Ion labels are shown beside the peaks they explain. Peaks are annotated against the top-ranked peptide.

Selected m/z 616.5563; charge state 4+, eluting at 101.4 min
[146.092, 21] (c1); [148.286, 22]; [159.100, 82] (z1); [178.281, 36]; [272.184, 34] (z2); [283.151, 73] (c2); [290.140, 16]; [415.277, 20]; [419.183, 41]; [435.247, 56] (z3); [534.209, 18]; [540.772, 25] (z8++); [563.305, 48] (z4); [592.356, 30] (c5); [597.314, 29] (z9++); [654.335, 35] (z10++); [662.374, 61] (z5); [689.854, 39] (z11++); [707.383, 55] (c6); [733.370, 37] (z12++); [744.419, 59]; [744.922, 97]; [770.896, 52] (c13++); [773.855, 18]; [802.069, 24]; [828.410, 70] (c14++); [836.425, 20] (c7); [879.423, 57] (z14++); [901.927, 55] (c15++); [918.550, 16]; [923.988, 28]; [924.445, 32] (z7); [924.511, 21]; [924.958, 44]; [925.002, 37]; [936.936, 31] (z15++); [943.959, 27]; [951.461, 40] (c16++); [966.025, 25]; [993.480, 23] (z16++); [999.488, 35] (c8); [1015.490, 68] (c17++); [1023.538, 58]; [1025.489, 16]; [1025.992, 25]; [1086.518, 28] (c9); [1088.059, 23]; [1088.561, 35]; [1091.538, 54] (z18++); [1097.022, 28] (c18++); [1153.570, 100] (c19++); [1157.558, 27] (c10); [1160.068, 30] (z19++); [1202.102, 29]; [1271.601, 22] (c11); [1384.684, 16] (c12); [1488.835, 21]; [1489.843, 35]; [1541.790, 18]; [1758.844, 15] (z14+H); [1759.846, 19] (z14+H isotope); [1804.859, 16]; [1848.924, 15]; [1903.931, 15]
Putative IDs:
1. QHVPLDEYSANLRDM[+15.9949]VQYLR, very high
Calculated monoisotopic mass: 2462.2012 Da
Explained intensity: 63%
Bonds covered: 18 of 19
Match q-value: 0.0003
Species: Mus musculus
Precursor neutral mass: 2462.196 Da

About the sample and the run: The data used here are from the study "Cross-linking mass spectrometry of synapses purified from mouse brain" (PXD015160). The sample is from Mus musculus. Sample details: material: hippocampal synaptosomes; treatment: DSSO cross-linking. Proteolysis: trypsin. The spectra come from LTQ Orbitrap, and fragmentation was by ETD.